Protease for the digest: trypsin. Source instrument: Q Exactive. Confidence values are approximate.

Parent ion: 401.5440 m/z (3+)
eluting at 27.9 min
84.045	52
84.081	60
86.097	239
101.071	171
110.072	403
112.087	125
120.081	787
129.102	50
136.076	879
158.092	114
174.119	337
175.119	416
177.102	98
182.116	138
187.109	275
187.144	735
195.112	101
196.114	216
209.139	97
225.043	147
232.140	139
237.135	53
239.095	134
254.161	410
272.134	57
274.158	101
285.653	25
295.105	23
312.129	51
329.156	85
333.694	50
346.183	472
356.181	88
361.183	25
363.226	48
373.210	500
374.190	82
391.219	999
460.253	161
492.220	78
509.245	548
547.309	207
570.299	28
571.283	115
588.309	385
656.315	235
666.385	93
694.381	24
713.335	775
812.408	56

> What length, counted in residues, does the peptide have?
Peptide length = 10 residues.

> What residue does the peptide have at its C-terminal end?
Arginine, symbol R.

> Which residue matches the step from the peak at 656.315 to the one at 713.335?
The spacing of 57.020 matches glycine (G), whose residue mass is 57.021.

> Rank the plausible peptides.
RPHVGFYGNR
Conf.: high, 99%

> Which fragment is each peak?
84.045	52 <unassigned>
84.081	60 <unassigned>
86.097	239 <unassigned>
101.071	171 <unassigned>
110.072	403 <immonium H>
112.087	125 <immonium R-NH3>
120.081	787 <immonium F>
129.102	50 <unassigned>
136.076	879 <immonium Y>
158.092	114 <y1-NH3>
174.119	337 <unassigned>
175.119	416 <y1>
177.102	98 <unassigned>
182.116	138 <unassigned>
187.109	275 <b3-H2O++>
187.144	735 <unassigned>
195.112	101 <unassigned>
196.114	216 <b3++>
209.139	97 <unassigned>
225.043	147 <unassigned>
232.140	139 <unassigned>
237.135	53 <b2-NH3>
239.095	134 <unassigned>
254.161	410 <b2>
272.134	57 <y2-NH3>
274.158	101 <b5++>
285.653	25 <unassigned>
295.105	23 <unassigned>
312.129	51 <unassigned>
329.156	85 <y3-NH3>
333.694	50 <unassigned>
346.183	472 <y3>
356.181	88 <unassigned>
361.183	25 <unassigned>
363.226	48 <a3>
373.210	500 <b3-H2O>
374.190	82 <b3-NH3>
391.219	999 <b3>
460.253	161 <unassigned>
492.220	78 <y4-NH3>
509.245	548 <y4>
547.309	207 <b5>
570.299	28 <unassigned>
571.283	115 <unassigned>
588.309	385 <unassigned>
656.315	235 <y5>
666.385	93 <a6>
694.381	24 <b6>
713.335	775 <y6>
812.408	56 <y7>

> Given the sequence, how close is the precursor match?
The error is -0.3 ppm, given a calculated m/z of 401.5441.